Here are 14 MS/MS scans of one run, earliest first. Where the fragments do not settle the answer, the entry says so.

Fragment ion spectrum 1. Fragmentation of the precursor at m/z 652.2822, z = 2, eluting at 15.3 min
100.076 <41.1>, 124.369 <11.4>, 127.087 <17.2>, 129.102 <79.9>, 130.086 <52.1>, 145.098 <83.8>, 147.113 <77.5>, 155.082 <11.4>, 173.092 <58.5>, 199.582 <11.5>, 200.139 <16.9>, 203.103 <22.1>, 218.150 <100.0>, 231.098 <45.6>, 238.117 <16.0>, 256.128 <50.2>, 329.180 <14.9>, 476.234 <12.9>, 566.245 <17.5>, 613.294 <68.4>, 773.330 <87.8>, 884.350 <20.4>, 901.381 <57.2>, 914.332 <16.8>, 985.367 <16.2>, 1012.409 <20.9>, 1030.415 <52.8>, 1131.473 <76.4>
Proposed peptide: ATTEQC(+57.02)HEEAK
Assignment confidence: 99%
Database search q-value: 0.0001 | Protein: Protein cordon-bleu (Cobl, Q5NBX1) | Location: 968-978 | Precursor neutral mass: 1302.550 Da
Fragment ions: 147.113 [y1], 218.150 [y2], 476.234 [y4], 613.294 [y5], 773.330 [y6], 901.381 [y7], 1030.415 [y8], 1131.473 [y9], 566.245 [y9++], 173.092 [b2], 129.102 [y1-H2O], 130.086 [y1-NH3], 200.139 [y2-H2O], 329.180 [y3-H2O], 884.350 [y7-NH3], 1012.409 [y8-H2O], 155.082 [b2-H2O], 256.128 [b3-H2O], 145.098 [a2], 203.103 [int(TT)], 231.098 [int(TE)]

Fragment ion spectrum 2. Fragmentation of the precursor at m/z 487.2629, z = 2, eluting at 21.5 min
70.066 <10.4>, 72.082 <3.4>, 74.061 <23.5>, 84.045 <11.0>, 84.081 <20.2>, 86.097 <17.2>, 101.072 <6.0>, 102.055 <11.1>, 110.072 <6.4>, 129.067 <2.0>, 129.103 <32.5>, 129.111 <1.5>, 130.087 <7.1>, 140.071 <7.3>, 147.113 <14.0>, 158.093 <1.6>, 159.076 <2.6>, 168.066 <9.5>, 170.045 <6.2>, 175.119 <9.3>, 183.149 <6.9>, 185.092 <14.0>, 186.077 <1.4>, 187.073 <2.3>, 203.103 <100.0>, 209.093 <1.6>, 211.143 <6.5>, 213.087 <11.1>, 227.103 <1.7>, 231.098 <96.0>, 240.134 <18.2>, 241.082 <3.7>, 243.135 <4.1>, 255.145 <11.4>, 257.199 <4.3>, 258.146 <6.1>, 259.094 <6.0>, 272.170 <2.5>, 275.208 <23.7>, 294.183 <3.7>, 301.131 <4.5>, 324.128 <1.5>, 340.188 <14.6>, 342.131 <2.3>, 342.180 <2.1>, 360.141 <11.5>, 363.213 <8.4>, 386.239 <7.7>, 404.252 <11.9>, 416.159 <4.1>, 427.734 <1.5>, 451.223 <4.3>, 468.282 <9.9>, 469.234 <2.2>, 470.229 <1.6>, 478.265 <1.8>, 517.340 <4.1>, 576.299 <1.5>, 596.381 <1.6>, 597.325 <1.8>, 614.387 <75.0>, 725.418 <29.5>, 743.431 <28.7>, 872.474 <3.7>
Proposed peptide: TEEPIEKK
Assignment confidence: 99%
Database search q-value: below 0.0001 | Protein: Unconventional myosin-Va (Myo5a, Q99104) | Location: 1140-1147 | Precursor neutral mass: 972.511 Da
Fragment ions: 147.113 [y1], 275.208 [y2], 404.252 [y3], 517.340 [y4], 614.387 [y5], 743.431 [y6], 872.474 [y7], 231.098 [b2], 360.141 [b3], 129.103 [y1-H2O], 130.087 [y1-NH3], 257.199 [y2-H2O], 386.239 [y3-H2O], 596.381 [y5-H2O], 725.418 [y6-H2O], 363.213 [y6-H2O++], 427.734 [y7-H2O++], 213.087 [b2-H2O], 342.131 [b3-H2O], 74.061 [a1], 203.103 [a2], 183.149 [int(PI-CO)], 209.093 [int(EP-H2O)], 211.143 [int(PI)], 227.103 [int(EP)], 240.134 [int(EK-H2O)], 241.082 [int(EE-H2O)], 243.135 [int(IE)], 258.146 [int(EK)], 259.094 [int(EE)], 340.188 [int(EPI)], 468.282 [int(PIEK)], 469.234 [int(EEPI)], 70.066 [imm P], 84.045 [imm E-H2O], 84.081 [imm K-NH3], 86.097 [imm L/I], 102.055 [imm E]

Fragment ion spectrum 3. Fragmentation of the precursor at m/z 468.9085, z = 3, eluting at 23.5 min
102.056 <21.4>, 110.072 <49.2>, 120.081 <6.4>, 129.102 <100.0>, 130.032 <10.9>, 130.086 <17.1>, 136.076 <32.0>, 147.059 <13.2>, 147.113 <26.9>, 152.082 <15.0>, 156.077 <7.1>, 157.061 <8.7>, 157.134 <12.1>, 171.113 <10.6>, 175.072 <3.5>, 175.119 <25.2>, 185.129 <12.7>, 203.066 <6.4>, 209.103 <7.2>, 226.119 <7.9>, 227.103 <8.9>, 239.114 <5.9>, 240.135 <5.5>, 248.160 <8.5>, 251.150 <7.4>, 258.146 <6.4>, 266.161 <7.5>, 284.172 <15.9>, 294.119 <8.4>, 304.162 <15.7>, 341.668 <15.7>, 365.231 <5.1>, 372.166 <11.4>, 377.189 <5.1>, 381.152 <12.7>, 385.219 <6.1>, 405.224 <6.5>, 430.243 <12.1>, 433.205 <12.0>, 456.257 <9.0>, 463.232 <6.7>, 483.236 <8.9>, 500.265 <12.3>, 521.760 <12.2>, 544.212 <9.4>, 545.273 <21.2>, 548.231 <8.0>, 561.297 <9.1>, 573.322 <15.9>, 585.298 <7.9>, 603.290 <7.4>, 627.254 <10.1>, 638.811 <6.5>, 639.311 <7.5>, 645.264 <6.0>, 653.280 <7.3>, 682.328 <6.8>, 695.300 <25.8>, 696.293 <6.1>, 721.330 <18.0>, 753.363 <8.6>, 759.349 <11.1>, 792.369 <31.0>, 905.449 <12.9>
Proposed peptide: KAYHLAC(+57.02)KEER
Assignment confidence: 99%
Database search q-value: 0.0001 | Protein: Protein kinase C and casein kinase substrate in neurons protein 1 (Pacsin1, Q61644) | Location: 155-165 | Precursor neutral mass: 1403.704 Da
Fragment ions: 175.119 [y1], 304.162 [y2], 433.205 [y3], 561.297 [y4], 721.330 [y5], 792.369 [y6], 905.449 [y7], 521.760 [y8++], 603.290 [y9++], 638.811 [y10++], 500.265 [b4], 483.236 [b4-NH3], 463.232 [parent-NH3+++], 372.166 [int(AYH)], 102.056 [imm E], 110.072 [imm H], 136.076 [imm Y], 639.311 [y10++ M+1]

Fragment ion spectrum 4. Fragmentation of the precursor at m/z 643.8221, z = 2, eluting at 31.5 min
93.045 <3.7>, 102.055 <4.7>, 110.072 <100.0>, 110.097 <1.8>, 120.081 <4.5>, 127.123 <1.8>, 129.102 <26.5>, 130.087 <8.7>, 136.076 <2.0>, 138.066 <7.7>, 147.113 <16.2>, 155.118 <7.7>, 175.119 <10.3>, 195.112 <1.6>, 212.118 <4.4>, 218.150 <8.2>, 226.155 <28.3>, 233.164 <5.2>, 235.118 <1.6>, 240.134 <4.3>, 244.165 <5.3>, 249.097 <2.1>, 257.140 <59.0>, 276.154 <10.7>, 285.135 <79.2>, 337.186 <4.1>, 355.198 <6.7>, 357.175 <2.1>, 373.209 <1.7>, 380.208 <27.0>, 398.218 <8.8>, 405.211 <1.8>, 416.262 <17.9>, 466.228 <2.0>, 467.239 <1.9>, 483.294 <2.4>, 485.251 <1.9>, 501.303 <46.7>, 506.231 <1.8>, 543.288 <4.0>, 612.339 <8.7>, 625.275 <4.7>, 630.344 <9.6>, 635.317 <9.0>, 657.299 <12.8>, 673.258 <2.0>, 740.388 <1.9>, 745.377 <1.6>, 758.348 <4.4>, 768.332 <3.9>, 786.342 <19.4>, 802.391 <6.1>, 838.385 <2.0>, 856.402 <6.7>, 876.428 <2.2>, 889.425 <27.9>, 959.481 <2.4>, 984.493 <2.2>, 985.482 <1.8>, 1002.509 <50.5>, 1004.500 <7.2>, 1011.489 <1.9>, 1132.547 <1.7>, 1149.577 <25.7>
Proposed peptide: HFISGDEPKEK
Assignment confidence: 99%
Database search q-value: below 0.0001 | Protein: 2',3'-cyclic-nucleotide 3'-phosphodiesterase (Cnp, P16330) | Location: 224-234 | Precursor neutral mass: 1285.630 Da
Fragment ions: 147.113 [y1], 276.154 [y2], 501.303 [y4], 630.344 [y5], 745.377 [y6], 802.391 [y7], 889.425 [y8], 1002.509 [y9], 1149.577 [y10], 285.135 [b2], 398.218 [b3], 485.251 [b4], 657.299 [b6], 786.342 [b7], 1011.489 [b9], 129.102 [y1-H2O], 130.087 [y1-NH3], 483.294 [y4-H2O], 612.339 [y5-H2O], 984.493 [y9-H2O], 985.482 [y9-NH3], 1132.547 [y10-NH3], 380.208 [b3-H2O], 467.239 [b4-H2O], 768.332 [b7-H2O], 257.140 [a2], 758.348 [a7], 226.155 [int(PK)], 337.186 [int(EPK-H2O)], 355.198 [int(EPK)], 405.211 [int(FISG)], 102.055 [imm E], 110.072 [imm H], 120.081 [imm F]

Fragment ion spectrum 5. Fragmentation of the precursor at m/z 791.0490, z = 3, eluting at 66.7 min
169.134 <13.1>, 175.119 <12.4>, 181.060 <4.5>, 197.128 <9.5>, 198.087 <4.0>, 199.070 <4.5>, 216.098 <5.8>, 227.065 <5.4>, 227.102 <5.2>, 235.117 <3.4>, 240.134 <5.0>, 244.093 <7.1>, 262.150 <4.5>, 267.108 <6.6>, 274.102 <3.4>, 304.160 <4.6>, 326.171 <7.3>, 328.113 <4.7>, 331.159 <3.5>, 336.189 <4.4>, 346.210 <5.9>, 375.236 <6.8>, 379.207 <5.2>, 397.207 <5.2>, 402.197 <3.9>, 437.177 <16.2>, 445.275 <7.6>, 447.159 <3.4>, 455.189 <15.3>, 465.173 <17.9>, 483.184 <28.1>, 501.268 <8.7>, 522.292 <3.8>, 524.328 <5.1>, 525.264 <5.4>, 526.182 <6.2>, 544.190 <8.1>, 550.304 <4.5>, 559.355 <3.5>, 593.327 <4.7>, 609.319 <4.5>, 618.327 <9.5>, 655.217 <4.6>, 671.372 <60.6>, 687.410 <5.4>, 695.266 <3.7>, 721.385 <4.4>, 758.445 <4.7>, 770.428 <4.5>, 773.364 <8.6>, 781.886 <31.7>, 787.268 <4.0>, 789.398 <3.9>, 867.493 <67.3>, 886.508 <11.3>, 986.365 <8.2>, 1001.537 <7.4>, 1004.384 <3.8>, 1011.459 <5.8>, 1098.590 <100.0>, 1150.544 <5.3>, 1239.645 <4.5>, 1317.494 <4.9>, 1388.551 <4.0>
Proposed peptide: QDTDTEDAQKSDAVPVPEVAQK
Assignment confidence: 90%
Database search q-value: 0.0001 | Protein: Neurabin-1 (Ppp1r9a, H3BJD6) | Location: 264-285 | Precursor neutral mass: 2370.125 Da
Fragment ions: 346.210 [y3], 445.275 [y4], 671.372 [y6], 336.189 [y6++], 770.428 [y7], 867.493 [y8], 1239.645 [y12], 244.093 [b2], 1004.384 [b9], 227.065 [b2-NH3], 328.113 [b3-NH3], 544.190 [b5-NH3], 787.268 [b7-H2O], 986.365 [b9-H2O], 1317.494 [b12-NH3], 1388.551 [b13-NH3], 216.098 [a2], 274.102 [int(SDA)], 326.171 [int(VPE)], 331.159 [int(KSD)], 397.207 [int(PEVA)], 402.197 [int(KSDA)], 522.292 [int(PVPEV)], 525.264 [int(PEVAQ)], 593.327 [int(PVPEVA)]

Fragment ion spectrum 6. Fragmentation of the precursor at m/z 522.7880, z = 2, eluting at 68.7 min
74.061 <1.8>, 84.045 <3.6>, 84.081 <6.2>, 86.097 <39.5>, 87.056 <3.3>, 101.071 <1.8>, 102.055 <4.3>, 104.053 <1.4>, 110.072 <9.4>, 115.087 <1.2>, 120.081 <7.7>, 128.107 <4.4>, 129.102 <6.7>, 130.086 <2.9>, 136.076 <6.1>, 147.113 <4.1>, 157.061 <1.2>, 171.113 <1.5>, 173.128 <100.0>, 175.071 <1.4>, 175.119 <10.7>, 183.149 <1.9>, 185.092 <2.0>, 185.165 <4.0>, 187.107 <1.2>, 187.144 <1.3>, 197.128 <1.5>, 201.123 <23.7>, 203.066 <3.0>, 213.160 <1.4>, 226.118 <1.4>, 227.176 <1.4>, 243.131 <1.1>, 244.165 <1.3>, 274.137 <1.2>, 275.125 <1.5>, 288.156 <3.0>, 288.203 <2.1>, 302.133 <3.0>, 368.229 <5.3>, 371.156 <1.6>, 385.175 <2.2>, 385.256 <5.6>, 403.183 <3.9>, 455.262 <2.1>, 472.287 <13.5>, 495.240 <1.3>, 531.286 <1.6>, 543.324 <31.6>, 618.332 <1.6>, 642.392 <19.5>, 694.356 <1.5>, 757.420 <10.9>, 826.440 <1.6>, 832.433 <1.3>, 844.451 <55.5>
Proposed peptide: SISDVASPIR
Assignment confidence: 99%
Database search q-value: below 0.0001 | Protein: 480-kDa ankyrinG (Ank3, W6PPR4) | Location: 1562-1571 | Precursor neutral mass: 1043.561 Da
Fragment ions: 175.119 [y1], 288.203 [y2], 385.256 [y3], 472.287 [y4], 543.324 [y5], 642.392 [y6], 757.420 [y7], 844.451 [y8], 201.123 [b2], 288.156 [b3], 403.183 [b4], 368.229 [y3-NH3], 455.262 [y4-NH3], 826.440 [y8-H2O], 385.175 [b4-H2O], 173.128 [a2], 171.113 [int(VA)], 175.071 [int(SD-CO)], 185.092 [int(SP)], 203.066 [int(SD)], 302.133 [int(SDV)], 86.097 [imm L/I]

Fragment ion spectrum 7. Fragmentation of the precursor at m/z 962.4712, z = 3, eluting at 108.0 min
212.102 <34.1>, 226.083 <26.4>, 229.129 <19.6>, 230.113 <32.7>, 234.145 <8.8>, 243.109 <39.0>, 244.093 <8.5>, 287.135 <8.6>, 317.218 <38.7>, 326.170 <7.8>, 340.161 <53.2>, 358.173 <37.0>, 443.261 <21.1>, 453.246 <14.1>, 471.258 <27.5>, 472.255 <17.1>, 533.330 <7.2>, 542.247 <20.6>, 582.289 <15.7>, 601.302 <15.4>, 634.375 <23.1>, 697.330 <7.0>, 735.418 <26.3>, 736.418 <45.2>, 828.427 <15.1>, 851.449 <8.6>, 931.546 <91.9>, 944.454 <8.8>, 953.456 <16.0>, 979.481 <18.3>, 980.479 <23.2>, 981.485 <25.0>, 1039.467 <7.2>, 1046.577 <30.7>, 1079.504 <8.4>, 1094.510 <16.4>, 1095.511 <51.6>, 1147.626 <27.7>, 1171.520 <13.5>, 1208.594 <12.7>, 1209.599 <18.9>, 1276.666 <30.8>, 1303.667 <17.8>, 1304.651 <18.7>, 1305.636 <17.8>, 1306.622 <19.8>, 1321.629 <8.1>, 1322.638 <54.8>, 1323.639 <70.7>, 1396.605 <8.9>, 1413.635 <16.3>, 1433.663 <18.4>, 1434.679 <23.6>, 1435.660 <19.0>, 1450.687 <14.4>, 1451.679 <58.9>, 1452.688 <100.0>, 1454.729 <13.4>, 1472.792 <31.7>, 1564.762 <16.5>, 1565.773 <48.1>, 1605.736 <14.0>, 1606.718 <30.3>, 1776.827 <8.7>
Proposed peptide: NQPTLANTSENENPVETDPTVTSLVSK
Assignment confidence: 90%
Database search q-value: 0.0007 | Protein: Protein cordon-bleu (Cobl, Q5NBX1) | Location: 686-712 | Precursor neutral mass: 2884.392 Da
Fragment ions: 234.145 [y2], 533.330 [y5], 634.375 [y6], 931.546 [y9], 1046.577 [y10], 1147.626 [y11], 1276.666 [y12], 1472.792 [y14], 243.109 [b2], 340.161 [b3], 1413.635 [b13], 226.083 [b2-NH3], 1039.467 [b10-NH3], 1396.605 [b13-NH3], 287.135 [int(ANT)], 326.170 [int(PVE)], 542.247 [int(PVETD)]
Likely also present: AGTQIENIDEDFRDGLK [z=2] - 230.113 [b3], 317.218 [y3], 358.173 [b4], 471.258 [b5], 735.418 [y6], 979.481 [y8], 1094.510 [y9], 1450.687 [y12]

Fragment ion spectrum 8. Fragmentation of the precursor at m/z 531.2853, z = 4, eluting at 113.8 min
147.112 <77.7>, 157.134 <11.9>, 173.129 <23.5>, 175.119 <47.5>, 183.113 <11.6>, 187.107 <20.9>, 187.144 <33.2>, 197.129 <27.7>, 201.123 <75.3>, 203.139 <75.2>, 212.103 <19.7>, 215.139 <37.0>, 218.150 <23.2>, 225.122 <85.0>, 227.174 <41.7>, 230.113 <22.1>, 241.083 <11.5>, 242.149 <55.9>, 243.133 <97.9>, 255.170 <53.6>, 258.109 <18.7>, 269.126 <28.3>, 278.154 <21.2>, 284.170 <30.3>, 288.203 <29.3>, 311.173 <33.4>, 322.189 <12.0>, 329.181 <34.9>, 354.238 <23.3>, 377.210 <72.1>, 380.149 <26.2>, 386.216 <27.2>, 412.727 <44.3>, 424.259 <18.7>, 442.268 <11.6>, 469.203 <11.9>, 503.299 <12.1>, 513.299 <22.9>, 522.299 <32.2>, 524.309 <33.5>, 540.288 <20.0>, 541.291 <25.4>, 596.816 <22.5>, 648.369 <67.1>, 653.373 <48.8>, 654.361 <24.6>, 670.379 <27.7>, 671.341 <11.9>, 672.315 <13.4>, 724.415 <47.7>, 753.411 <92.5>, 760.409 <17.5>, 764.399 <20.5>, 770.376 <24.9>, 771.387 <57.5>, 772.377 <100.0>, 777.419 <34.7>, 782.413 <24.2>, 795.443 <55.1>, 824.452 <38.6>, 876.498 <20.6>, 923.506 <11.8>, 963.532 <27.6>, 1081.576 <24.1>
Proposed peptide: LQSIQETLQGTQAALQQHK
Assignment confidence: 99%
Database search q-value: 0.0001 | Protein: Myosin phosphatase Rho-interacting protein (Mprip, Q5SWZ5) | Location: 1529-1547 | Precursor neutral mass: 2121.112 Da
Fragment ions: 147.112 [y1], 284.170 [y2], 540.288 [y4], 653.373 [y5], 724.415 [y6], 795.443 [y7], 923.506 [y8], 1081.576 [y10], 541.291 [y10++], 242.149 [b2], 329.181 [b3], 442.268 [b4], 225.122 [b2-NH3], 311.173 [b3-H2O], 424.259 [b4-H2O], 782.413 [b7-H2O]

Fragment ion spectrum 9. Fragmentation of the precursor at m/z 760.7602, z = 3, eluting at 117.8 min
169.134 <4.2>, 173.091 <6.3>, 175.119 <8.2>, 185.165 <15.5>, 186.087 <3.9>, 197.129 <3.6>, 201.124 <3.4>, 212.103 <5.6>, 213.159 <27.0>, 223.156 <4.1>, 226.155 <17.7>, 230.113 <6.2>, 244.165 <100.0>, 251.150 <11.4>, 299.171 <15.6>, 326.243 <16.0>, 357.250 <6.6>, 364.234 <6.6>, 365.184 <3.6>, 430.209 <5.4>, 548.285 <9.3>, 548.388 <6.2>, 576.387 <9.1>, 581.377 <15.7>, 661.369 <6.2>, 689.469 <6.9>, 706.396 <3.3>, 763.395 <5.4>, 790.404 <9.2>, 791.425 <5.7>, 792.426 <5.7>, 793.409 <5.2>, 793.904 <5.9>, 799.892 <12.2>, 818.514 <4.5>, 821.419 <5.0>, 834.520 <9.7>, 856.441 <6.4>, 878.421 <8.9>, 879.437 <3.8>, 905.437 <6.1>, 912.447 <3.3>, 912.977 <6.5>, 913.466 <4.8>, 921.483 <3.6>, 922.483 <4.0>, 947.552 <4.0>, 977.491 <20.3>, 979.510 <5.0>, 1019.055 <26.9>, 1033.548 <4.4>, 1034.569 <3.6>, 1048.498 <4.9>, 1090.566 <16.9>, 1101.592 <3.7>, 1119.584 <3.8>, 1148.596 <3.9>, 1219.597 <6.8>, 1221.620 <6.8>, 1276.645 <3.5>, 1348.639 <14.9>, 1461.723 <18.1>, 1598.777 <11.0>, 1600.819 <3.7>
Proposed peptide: VLLLHLEEGKDLEYRLDPK
Assignment confidence: 99%
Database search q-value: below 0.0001 | Protein: Unconventional myosin-Va (Myo5a, Q99104) | Location: 37-55 | Precursor neutral mass: 2279.259 Da
Fragment ions: 244.165 [y2], 1148.596 [y9], 921.483 [y15++], 1034.569 [y17++], 213.159 [b2], 326.243 [b3], 576.387 [b5], 689.469 [b6], 818.514 [b7], 947.552 [b8], 1019.055 [b17++], 226.155 [y2-H2O], 185.165 [a2], 548.388 [a5], 364.234 [int(LLH)], 548.285 [int(YRLD)]

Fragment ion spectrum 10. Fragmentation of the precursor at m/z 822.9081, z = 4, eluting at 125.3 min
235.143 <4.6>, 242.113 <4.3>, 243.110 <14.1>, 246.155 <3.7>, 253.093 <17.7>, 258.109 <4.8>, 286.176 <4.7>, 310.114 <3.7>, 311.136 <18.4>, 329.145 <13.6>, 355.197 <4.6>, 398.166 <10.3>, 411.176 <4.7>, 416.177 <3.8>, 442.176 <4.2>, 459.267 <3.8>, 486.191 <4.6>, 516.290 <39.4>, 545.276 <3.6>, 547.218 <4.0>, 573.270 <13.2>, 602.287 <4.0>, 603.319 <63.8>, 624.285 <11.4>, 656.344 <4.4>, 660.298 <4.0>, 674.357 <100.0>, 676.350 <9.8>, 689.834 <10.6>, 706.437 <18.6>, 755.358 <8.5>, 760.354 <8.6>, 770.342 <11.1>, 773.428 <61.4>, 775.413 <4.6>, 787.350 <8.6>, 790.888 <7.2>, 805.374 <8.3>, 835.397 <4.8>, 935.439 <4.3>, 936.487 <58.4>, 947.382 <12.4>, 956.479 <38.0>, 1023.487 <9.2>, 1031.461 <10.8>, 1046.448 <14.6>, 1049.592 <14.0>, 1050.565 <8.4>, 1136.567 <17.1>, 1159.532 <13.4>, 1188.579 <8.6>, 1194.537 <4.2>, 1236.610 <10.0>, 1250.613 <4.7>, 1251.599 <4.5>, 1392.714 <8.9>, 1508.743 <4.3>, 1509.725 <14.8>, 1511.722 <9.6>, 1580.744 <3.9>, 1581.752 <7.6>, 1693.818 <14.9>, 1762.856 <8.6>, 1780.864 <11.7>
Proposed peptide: AITSAQGEHQINQMALSPSGSMLYVASGNAVR
Assignment confidence: 99%
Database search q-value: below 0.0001 | Protein: Kinesin-like protein KIF21B (Kif21b, Q9QXL1) | Location: 1407-1438 | Precursor neutral mass: 3287.603 Da
Fragment ions: 459.267 [y4], 516.290 [y5], 603.319 [y6], 674.357 [y7], 773.428 [y8], 936.487 [y9], 1508.743 [y15], 286.176 [b3], 1023.487 [b10], 1136.567 [b11], 1250.613 [b12], 689.834 [b13++], 1509.725 [b14], 755.358 [b14++], 1580.744 [b15], 790.888 [b15++], 1693.818 [b16], 1780.864 [b17], 656.344 [y7-H2O], 1188.579 [y23-H2O++], 355.197 [b4-H2O], 1762.856 [b17-H2O], 242.113 [int(PSG)], 243.110 [int(NQ)], 329.145 [int(SPSG)], 573.270 [int(PSGSML)]

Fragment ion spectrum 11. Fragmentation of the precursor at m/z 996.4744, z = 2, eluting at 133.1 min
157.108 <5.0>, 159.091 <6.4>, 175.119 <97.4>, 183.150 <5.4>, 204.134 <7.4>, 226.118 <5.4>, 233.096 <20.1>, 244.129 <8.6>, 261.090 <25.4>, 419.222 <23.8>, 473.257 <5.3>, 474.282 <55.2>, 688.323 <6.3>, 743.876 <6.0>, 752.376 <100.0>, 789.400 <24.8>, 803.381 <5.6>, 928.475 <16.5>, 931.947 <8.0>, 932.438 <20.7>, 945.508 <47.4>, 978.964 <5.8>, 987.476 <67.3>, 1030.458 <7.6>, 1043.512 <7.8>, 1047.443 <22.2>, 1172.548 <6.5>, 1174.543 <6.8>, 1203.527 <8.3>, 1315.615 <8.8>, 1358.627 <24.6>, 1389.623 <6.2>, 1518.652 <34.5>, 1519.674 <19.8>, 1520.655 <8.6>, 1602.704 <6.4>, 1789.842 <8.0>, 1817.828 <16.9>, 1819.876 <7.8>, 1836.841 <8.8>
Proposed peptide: EMIDKWEDRWEWLR
Assignment confidence: 99%
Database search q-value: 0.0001 | Protein: Spectrin beta chain, non-erythrocytic 1 (Sptbn1, Q62261) | Location: 2001-2014 | Precursor neutral mass: 1990.934 Da
Fragment ions: 175.119 [y1], 474.282 [y3], 789.400 [y5], 945.508 [y6], 688.323 [y9++], 752.376 [y10++], 931.947 [y13++], 261.090 [b2], 803.381 [b6], 1047.443 [b8], 1389.623 [b10], 1518.652 [b11], 1817.828 [b13], 157.108 [y1-H2O], 928.475 [y6-NH3], 1043.512 [y7-NH3], 1172.548 [y8-NH3], 1358.627 [y9-NH3], 233.096 [a2], 1789.842 [a13], 987.476 [parent-H2O++], 244.129 [int(DK)], 159.091 [imm W]

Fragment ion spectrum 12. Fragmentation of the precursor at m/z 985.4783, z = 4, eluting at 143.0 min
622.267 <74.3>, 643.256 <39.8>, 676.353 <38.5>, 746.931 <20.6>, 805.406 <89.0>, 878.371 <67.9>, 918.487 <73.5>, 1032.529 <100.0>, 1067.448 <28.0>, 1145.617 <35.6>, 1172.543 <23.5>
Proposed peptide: QMELHPDKPPILLVAGKDDMEM(+15.99)C(+57.02)ELNLEETGLTR
Assignment confidence: 25%
Alternatives: QM(+15.99)ELHPDKPPILLVAGKDDMEMC(+57.02)ELNLEETGLTR - 20%; QMELHPDKPPILLVAGKDDM(+15.99)EMC(+57.02)ELNLEETGLTR - 15%; another sequence or form - 40%
Precursor neutral mass: 3937.884 Da
Fragment ions (best match): 676.353 [y6], 805.406 [y7], 918.487 [y8], 1032.529 [y9], 1145.617 [y10], 622.267 [b5-NH3]

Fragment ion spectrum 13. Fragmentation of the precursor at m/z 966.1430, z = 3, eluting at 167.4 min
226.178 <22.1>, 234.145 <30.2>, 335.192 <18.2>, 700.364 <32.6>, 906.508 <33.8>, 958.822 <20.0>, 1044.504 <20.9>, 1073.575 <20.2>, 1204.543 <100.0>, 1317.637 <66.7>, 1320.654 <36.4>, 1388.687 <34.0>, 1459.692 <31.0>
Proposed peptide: LPGGNGPSILSDETVAAIC(+57.02)C(+57.02)ALHEVTSK
Assignment confidence: 90%
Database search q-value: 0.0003 | Protein: Plakophilin-4 (Pkp4, Q68FH0) | Location: 920-947 | Precursor neutral mass: 2895.407 Da
Fragment ions: 234.145 [y2], 335.192 [y3], 700.364 [y6], 1044.504 [y9], 1204.543 [y10], 1317.637 [y11], 1388.687 [y12], 1459.692 [y13], 906.508 [b10], 1320.654 [b14-H2O]

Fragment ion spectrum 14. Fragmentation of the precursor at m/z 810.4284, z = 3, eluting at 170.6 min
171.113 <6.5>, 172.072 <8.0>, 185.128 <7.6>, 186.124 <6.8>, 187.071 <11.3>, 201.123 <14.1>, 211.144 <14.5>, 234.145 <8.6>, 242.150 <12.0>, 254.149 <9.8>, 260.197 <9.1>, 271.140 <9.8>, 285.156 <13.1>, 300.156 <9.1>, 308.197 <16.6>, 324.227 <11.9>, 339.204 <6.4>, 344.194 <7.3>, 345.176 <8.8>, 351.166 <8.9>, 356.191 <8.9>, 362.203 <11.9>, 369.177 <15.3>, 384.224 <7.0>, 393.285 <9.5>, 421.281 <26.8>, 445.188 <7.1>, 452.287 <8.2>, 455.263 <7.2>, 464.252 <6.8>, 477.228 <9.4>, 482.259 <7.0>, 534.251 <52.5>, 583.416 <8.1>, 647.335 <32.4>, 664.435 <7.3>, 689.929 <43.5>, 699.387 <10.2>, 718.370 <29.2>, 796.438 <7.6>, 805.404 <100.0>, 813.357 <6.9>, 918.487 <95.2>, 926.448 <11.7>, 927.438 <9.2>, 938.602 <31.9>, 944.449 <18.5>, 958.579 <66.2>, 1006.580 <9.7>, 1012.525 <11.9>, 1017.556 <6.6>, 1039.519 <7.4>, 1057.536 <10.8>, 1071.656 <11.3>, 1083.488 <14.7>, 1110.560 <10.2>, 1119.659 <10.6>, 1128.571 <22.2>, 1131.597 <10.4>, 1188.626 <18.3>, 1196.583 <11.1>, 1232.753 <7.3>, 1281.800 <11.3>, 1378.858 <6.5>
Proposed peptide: EGISINC(+57.02)GLLALGNVISALGDQSK
Assignment confidence: 99%
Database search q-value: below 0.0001 | Protein: Kinesin-like protein KIF21B (Kif21b, Q9QXL1) | Location: 293-316 | Precursor neutral mass: 2428.263 Da
Fragment ions: 234.145 [y2], 362.203 [y3], 477.228 [y4], 534.251 [y5], 647.335 [y6], 718.370 [y7], 805.404 [y8], 918.487 [y9], 1017.556 [y10], 1131.597 [y11], 1188.626 [y12], 187.071 [b2], 300.156 [b3], 944.449 [b9], 1057.536 [b10], 1128.571 [b11], 344.194 [y3-H2O], 345.176 [y3-NH3], 369.177 [b4-H2O], 482.259 [b5-H2O], 813.357 [b8-H2O], 1039.519 [b10-H2O], 1110.560 [b11-H2O], 171.113 [int(GI)], 172.072 [int(GN)], 185.128 [int(LA)], 201.123 [int(IS)], 242.150 [int(ALG)], 271.140 [int(GNV)], 285.156 [int(LGN)], 356.191 [int(ALGN)], 384.224 [int(LGNV)], 445.188 [int(INC(+57.02)G)]

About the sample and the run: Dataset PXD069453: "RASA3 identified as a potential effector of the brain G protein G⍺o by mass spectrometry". The sample material stems from Mus musculus. Digestion was done with trypsin. Data were collected on Q Exactive Plus.